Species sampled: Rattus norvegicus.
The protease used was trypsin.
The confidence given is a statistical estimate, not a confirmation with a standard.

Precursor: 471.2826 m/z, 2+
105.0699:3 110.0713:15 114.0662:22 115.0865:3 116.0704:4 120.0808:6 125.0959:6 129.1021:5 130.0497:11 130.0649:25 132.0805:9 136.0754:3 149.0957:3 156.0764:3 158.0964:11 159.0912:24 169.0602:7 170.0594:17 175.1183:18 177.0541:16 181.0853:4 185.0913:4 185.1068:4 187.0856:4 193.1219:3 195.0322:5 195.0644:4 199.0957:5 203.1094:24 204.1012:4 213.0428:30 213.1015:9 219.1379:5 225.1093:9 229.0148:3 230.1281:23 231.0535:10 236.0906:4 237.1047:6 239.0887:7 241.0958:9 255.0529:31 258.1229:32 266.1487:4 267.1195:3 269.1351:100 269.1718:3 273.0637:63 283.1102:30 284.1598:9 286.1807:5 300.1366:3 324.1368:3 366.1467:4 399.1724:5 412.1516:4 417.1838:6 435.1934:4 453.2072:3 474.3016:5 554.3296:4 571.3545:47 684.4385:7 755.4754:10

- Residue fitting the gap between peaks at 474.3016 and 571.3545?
  Subtraction gives 97.0529, which matches the residue mass of proline (P) (97.0528).

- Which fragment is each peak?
  175.1183 = y1, 474.3016 = y4, 571.3545 = y5, 286.1807 = y5^2+, 684.4385 = y6, 755.4754 = y7, 258.1229 = b2, 554.3296 = y5-NH3, 230.1281 = a2, 266.1487 = int PSV-H2O, 284.1598 = int PSV, 159.0912 = Imm-W

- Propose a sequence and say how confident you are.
  WAIPSVIR
Est. probability: 99%

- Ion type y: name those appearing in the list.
  y1, y4, y5, y6 and y7.

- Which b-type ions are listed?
  b2.

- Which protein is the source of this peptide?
  Pro-epidermal growth factor (Egf, P07522), residues 704 to 711.